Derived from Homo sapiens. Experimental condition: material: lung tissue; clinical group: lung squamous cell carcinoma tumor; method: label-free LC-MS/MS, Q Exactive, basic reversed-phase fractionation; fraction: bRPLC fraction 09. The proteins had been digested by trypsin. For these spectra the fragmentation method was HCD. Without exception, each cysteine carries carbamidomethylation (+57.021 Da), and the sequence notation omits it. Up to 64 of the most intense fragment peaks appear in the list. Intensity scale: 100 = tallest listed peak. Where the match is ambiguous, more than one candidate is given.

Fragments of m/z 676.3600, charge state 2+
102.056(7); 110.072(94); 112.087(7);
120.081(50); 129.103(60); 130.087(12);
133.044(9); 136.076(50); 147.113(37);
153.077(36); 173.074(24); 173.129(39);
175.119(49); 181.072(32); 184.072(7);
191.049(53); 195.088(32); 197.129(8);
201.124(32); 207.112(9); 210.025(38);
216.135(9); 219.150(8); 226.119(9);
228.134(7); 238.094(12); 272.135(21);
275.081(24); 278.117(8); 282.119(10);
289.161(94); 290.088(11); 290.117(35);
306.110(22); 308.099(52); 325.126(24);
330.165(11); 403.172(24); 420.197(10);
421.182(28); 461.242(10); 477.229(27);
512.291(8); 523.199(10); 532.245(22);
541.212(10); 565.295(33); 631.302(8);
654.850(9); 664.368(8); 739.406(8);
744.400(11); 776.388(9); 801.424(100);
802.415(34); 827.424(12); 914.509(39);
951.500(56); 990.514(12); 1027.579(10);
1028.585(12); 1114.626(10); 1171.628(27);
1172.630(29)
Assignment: [Carbamyl]-HGSLIGLVQDNR [high, 99%]
Mods: carbamylation on the N-terminus
Precursor mass error: +3.7 ppm
Intensity explained: 36%
Cleavages seen: 9 of 11
Protein match: Probable ATP-dependent RNA helicase DDX60 (DDX60, Q8IY21)
Organism: Homo sapiens
Precursor neutral mass: 1350.705 Da
Peak identities: 801.42: y7, 110.07: H immonium, 289.16: y2, 175.12: y1, 914.51: y8, 153.08: a1, 181.07: b1, 325.13: b3, 532.25: y4, 272.14: y2-NH3, 238.09: b2, 1028.59: y9 isotope, 744.40: y6, 420.20: b4-H2O, 1114.63: y10, 1027.58: y9, 112.09: R-NH3 immonium